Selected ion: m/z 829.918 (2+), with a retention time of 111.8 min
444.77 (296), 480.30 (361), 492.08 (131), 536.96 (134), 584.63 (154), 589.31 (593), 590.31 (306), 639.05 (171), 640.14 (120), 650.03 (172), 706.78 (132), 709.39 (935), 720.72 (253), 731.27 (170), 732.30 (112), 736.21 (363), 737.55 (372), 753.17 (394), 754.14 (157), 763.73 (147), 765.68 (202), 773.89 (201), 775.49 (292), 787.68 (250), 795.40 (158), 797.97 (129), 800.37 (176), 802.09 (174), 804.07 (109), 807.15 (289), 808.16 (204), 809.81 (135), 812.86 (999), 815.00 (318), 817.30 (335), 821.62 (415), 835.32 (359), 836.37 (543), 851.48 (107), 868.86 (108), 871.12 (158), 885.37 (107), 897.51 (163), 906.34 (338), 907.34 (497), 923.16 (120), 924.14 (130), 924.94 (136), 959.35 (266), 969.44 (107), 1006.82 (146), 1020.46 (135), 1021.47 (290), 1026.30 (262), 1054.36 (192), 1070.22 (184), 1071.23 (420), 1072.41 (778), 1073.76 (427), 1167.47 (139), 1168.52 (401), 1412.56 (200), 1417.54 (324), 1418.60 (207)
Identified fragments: 492.08 y4; 589.31 b3; 590.31 b3 isotope; 639.05 y5; 736.21 b4; 753.17 y6; 754.14 y6 isotope; 817.30 b5-18; 821.62 prec-17(2+); 835.32 b5; 906.34 b6; 923.16 y8; 1020.46 b7; 1070.22 y9; 1167.47 b8
Top candidate: [+229.1629]-FLVFVANFDEND (prob. 99%)
Theoretical neutral mass: 1657.8191 Da
Matched intensity: 24%
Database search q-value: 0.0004
From protein: Rab GDP dissociation inhibitor alpha (Gdi1, P50396)
Position in protein: 143-154
Neutral mass: 1657.821 Da
Order taken from the database: F1-V3, D9-D12

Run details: Species: Mus musculus. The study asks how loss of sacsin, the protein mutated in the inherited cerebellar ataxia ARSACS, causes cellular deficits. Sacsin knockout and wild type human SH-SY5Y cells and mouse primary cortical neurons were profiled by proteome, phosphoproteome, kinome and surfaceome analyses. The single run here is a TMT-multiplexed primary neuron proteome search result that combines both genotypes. The enzyme used for digestion was trypsin. Fragmentation was carried out by CID. MS2 resolution: low (0.5 m/z tolerance).